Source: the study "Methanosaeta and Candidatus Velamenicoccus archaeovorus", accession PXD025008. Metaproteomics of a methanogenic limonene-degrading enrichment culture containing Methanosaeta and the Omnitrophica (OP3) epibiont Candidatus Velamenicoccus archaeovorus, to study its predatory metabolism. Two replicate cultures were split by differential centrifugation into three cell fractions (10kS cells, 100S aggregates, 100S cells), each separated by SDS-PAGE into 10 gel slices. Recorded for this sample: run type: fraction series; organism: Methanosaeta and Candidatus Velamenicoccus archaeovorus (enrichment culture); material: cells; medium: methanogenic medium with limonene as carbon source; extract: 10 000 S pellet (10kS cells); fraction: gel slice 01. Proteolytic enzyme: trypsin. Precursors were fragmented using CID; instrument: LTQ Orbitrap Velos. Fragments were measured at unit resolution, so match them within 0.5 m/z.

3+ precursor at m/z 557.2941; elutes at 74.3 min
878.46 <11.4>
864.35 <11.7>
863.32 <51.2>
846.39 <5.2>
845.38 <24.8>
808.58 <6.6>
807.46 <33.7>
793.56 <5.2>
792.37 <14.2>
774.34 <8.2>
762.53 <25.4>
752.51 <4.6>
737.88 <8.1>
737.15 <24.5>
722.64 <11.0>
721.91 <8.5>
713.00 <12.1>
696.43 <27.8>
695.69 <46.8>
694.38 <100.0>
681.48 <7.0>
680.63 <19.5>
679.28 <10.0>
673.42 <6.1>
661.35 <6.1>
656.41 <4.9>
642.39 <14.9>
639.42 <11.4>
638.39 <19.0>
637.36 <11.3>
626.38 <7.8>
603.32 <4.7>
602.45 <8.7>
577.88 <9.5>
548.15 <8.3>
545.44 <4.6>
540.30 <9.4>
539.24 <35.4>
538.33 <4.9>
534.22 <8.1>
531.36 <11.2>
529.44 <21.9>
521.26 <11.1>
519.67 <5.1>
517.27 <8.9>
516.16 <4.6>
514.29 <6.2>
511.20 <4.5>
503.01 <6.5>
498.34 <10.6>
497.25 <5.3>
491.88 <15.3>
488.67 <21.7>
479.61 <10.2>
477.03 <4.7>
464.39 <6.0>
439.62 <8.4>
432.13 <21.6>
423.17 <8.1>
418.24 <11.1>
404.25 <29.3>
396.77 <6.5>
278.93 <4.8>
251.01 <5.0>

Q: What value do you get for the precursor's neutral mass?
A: With 1.00728 as the proton mass, (m/z − 1.00728) × 3 = 1668.860 Da.

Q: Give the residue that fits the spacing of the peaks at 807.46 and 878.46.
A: The gap is 71.00, which matches alanine (A), residue mass 71.04.

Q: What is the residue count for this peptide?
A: 15 residues in total.

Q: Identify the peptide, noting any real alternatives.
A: ESGLEYLAIGDYLVK (99%)

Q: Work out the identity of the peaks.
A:
637.36 y5
694.38 y6
807.46 y7
404.25 y7^2+
878.46 y8
577.88 y10^2+
642.39 y11^2+
516.16 b5
679.28 b6
792.37 b7
396.77 b7^2+
863.32 b8
432.13 b8^2+
488.67 b9^2+
517.27 b10^2+
656.41 b12^2+
713.00 b13^2+
661.35 b6-H2O
774.34 b7-H2O
845.38 b8-H2O
423.17 b8-H2O^2+
793.56 b7 13C
808.58 y7 13C
846.39 b8-H2O 13C
864.35 b8 13C